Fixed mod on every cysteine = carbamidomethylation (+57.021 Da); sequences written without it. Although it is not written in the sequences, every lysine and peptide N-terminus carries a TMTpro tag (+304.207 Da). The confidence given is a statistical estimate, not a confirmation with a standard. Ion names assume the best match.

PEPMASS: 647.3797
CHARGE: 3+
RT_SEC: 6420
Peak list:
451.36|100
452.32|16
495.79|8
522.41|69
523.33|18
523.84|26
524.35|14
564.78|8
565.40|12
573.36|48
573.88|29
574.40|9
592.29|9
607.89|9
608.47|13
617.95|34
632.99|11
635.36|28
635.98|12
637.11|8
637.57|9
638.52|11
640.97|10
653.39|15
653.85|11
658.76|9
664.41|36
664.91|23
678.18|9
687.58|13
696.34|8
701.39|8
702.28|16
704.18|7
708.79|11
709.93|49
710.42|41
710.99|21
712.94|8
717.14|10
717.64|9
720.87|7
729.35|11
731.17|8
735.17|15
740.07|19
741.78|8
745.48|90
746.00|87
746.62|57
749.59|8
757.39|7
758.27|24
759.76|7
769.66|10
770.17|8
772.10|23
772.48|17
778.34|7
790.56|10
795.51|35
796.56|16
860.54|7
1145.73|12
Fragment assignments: 451.36: y1 +K, 522.41: y2 +A, 635.36: y3 +L, 795.51: y4 +C, 860.54: b6, 523.84: b7 2+ +W, 1145.73: b8 +V, 573.36: b8 2+, 653.39: b9 2+ +C, 709.93: b10 2+ +L, 745.48: b11 2+ +A, 778.34: y4-NH3, 452.32: y1 13C, 523.33: y2 13C, 796.56: y4 13C
Proposed sequence: GISLANWVCLAK
Reliability: 0.99
Alternatives: nothing close
Modifications: only the fixed ones
Precursor mass error: -1.9 ppm
Share of listed intensity explained: 41%
Bond coverage: 6 of 11
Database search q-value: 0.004
Protein: Lysozyme C (LYZ, P30201)
Position in protein: 40-51
Stretches of unproven order: G1-N6

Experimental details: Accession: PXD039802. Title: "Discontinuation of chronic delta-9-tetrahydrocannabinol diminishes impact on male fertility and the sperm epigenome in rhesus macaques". Biological source: Macaca mulatta. Sample conditions: run type: fraction series; material: seminal fluid; mixed conditions: pre-THC, moderate THC, heavy THC and post-discontinuation samples plus pooled reference. The digest was prepared with trypsin. What were the spectra measured on? Orbitrap Fusion. Expect fragment mass errors of up to 0.5 m/z.